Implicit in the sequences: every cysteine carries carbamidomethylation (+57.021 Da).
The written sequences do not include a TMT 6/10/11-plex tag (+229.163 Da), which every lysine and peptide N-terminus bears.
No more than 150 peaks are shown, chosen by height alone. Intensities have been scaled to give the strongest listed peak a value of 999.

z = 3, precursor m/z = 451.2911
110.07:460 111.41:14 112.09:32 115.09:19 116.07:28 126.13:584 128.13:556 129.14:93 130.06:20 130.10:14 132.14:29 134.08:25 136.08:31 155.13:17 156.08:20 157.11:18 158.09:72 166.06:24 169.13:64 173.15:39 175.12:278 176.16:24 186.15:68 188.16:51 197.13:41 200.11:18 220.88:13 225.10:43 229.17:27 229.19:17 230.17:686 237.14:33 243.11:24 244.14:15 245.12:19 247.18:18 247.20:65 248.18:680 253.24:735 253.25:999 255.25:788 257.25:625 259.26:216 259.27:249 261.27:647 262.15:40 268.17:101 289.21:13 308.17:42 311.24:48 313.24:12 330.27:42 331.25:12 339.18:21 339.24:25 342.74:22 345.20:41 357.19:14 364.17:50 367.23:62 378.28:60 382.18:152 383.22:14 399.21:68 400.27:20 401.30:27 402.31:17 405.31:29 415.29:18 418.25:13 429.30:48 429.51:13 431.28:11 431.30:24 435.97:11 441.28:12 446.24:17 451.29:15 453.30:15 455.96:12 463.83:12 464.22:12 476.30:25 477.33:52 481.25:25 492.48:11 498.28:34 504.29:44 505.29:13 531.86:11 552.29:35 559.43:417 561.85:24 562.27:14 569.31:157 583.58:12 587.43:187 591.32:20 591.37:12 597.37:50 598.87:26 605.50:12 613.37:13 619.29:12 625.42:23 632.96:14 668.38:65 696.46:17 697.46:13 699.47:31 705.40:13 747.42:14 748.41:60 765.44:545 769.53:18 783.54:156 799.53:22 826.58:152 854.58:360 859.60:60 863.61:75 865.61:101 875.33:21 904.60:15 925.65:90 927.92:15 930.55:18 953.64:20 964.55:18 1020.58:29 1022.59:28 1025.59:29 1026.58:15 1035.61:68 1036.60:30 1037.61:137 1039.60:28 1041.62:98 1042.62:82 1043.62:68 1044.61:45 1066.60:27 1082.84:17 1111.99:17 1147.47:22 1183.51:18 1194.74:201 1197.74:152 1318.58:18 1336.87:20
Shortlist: {"KPVAVHSR": "90%"}
Elemental formula: C55[13C]8H108N16[15N]2O14 | Calculated monoisotopic mass: 1350.8501 Da | Precursor mass error: +1.0 ppm | Matched intensity: 40% | Backbone bonds with an ion: 7 of 7 | Protein's organism: Mytilus galloprovincialis | Precursor neutral mass: 1350.851 Da | Residues the ladder does not order: none
Fragment matches: 110.07 is imm H; 112.09 is imm R-NH3; 126.13 is reporter; 128.13 is reporter; 129.14 is reporter; 157.11 is y1-H2O; 158.09 is y1-NH3; 175.12 is y1; 200.11 is y3++; 230.17 is cleaved tag; 244.14 is y2-H2O; 245.12 is y2-NH3; 262.15 is y2; 268.17 is internal-PVA; 308.17 is internal-AVH; 342.74 is b2++; 367.23 is internal-PVAV; 382.18 is y3-NH3; 383.22 is y7++; 399.21 is y3; 451.29 is precursor+++; 477.33 is b5++; 481.25 is y4-NH3; 498.28 is y4; 504.29 is internal-PVAVH; 505.29 is internal-PVAVH isotope; 552.29 is y5-NH3; 559.43 is a1; 569.31 is y5; 587.43 is b1; 591.32 is internal-PVAVHS; 668.38 is y6; 747.42 is y7-H2O; 748.41 is y7-NH3; 765.44 is y7; 783.54 is b3; 854.58 is b4

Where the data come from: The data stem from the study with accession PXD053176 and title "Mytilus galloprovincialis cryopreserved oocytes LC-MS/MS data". The specimen is from Mytilus galloprovincialis. Recorded for this sample: material: oocytes; multiplexed conditions: seawater control, DMSO 1.5 M, ethylene glycol 1.5 M, each cryoprotectant with flash freezing or monitored slow freezing; fraction: 8. Proteins were digested with trypsin. For these measurements the instrument was LTQ Orbitrap Elite.